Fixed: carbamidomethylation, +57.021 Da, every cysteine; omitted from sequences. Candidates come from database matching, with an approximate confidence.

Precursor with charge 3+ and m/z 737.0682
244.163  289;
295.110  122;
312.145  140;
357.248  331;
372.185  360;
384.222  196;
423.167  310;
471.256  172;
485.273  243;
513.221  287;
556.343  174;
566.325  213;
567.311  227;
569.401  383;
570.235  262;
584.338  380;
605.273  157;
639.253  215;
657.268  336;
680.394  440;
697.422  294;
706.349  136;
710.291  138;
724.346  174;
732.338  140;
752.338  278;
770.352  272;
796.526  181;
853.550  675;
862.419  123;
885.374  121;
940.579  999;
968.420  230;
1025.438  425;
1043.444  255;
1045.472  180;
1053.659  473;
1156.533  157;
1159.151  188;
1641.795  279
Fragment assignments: 244.16 is y2, 357.25 is y3, 569.40 is y5, 796.53 is y7, 853.55 is y8, 940.58 is y9, 1053.66 is y10, 295.11 is b2, 423.17 is b3, 570.24 is b4, 657.27 is b5, 770.35 is b6, 885.37 is b7, 1043.44 is b9, 1156.53 is b10, 639.25 is b5-H2O, 706.35 is b6-CH4SO, 752.34 is b6-H2O, 968.42 is b8-H2O, 1025.44 is b9-H2O, 372.19 is internal-LSGN, 384.22 is internal-GNIV
Top candidate: FM[+15.9949]QFSLDTGILSGNIVILPK
Assignment confidence: confident, 99%
Formula: C102H165N23O29S
Theoretical neutral mass: 2208.1864 Da
Precursor error: -1.7 ppm
Cleavages seen: 14 of 19
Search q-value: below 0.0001
Observed mass: 2208.183 Da

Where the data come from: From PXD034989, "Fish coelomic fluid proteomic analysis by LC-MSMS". Digestion enzyme: trypsin. Acquisition was done on timsTOF Pro.